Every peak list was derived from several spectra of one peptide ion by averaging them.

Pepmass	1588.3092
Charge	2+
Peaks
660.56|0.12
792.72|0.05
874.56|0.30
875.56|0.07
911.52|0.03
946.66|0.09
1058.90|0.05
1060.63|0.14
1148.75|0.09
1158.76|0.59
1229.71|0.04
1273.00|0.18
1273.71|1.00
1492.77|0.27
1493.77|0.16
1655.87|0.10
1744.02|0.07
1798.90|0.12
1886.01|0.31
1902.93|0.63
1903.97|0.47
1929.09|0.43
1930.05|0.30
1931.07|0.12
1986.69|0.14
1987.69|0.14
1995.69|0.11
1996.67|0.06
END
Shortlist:
- (itraq8)-LLEDVANVDC(cam)SYNMTPEELNIK(itraq8) | 0.90
Modifications: an iTRAQ 8-plex tag on the N-terminus, carbamidomethylation on C10 and an iTRAQ 8-plex tag on K22
Monoisotopic mass: 3174.6038 Da
Matched intensity: 73%
Cleavages seen: 7 of 21
Source protein: D-3-phosphoglycerate dehydrogenase 1, chloroplastic (PGDH1, O49485)
Protein's organism: Arabidopsis thaliana
Order not fixed by the main ion series: L1-V5, A6-N7, C10-S11, N13-M14, T15-K22
Annotated peaks: y10 1492.77, y11 1655.87, y13 1902.93, y15^2 1058.90, b5 874.56, b8 1158.76, b9 1273.71, b14 1929.09, y8-H2O 1229.71, b3 or y3-H2O 660.56, b5+i 875.56, y10+i 1493.77, y13+i 1903.97, b14+i 1930.05

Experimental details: Sample source (organism): Arabidopsis thaliana. Fragment ions were generated by CID. MS2 resolution: low (0.5 m/z tolerance).